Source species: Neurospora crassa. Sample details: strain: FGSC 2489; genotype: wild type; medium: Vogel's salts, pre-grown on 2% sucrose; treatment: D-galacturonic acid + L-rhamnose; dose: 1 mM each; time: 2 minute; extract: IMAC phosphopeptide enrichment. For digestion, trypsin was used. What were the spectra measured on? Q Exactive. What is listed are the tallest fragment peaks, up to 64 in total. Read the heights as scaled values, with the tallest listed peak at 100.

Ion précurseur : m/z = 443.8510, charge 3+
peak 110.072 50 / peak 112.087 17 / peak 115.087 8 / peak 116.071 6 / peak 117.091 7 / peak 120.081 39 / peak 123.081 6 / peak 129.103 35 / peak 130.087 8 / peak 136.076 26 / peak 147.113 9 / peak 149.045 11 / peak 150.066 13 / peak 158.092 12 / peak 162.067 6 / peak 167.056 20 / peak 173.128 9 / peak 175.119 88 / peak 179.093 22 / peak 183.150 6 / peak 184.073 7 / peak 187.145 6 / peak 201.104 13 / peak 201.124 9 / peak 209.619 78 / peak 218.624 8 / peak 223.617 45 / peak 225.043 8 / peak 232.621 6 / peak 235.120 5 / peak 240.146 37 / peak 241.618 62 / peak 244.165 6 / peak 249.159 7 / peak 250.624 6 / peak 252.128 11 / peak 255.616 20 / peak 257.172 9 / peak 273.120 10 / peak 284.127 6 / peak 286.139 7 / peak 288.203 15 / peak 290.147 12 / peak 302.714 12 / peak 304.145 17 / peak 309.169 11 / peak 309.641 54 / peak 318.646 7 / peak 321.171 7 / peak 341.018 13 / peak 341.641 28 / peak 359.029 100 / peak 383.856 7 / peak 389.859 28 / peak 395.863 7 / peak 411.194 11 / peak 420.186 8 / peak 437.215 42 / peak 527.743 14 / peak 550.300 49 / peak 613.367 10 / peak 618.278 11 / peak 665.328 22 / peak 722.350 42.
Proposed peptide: RM(+15.99)S(+79.97)HGDLFDR
P(correct): 99%
Modified residues: oxidation on M2 and phosphorylation on S3 | Calculated mass: 1328.5333 Da | Error: -1.6 ppm | Share of listed intensity explained: 40% | Cleavages seen: 7 of 9 | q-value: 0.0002 | Residues whose order the peaks leave open: R1-M2, S3-H4
Ion assignments:
peak 110.072 50 Imm-H / peak 112.087 17 Imm-R-NH3 / peak 115.087 8 n/a / peak 116.071 6 n/a / peak 117.091 7 n/a / peak 120.081 39 Imm-F / peak 123.081 6 n/a / peak 129.103 35 n/a / peak 130.087 8 n/a / peak 136.076 26 n/a / peak 147.113 9 n/a / peak 149.045 11 n/a / peak 150.066 13 n/a / peak 158.092 12 y1-NH3 / peak 162.067 6 n/a / peak 167.056 20 n/a / peak 173.128 9 n/a / peak 175.119 88 y1 / peak 179.093 22 n/a / peak 183.150 6 n/a / peak 184.073 7 n/a / peak 187.145 6 n/a / peak 201.104 13 n/a / peak 201.124 9 n/a / peak 209.619 78 n/a / peak 218.624 8 n/a / peak 223.617 45 n/a / peak 225.043 8 n/a / peak 232.621 6 n/a / peak 235.120 5 n/a / peak 240.146 37 b2-CH4SO / peak 241.618 62 n/a / peak 244.165 6 n/a / peak 249.159 7 n/a / peak 250.624 6 n/a / peak 252.128 11 n/a / peak 255.616 20 b4-H3PO4++ / peak 257.172 9 n/a / peak 273.120 10 y2-NH3 / peak 284.127 6 b5-H3PO4++ / peak 286.139 7 internal-GDL / peak 288.203 15 n/a / peak 290.147 12 y2 / peak 302.714 12 n/a / peak 304.145 17 b2 / peak 309.169 11 n/a / peak 309.641 54 n/a / peak 318.646 7 n/a / peak 321.171 7 n/a / peak 341.018 13 n/a / peak 341.641 28 b6-H3PO4++ / peak 359.029 100 n/a / peak 383.856 7 n/a / peak 389.859 28 n/a / peak 395.863 7 n/a / peak 411.194 11 p-H3PO4+++ / peak 420.186 8 y3-NH3 / peak 437.215 42 y3 / peak 527.743 14 n/a / peak 550.300 49 y4 / peak 613.367 10 n/a / peak 618.278 11 n/a / peak 665.328 22 y5 / peak 722.350 42 y6.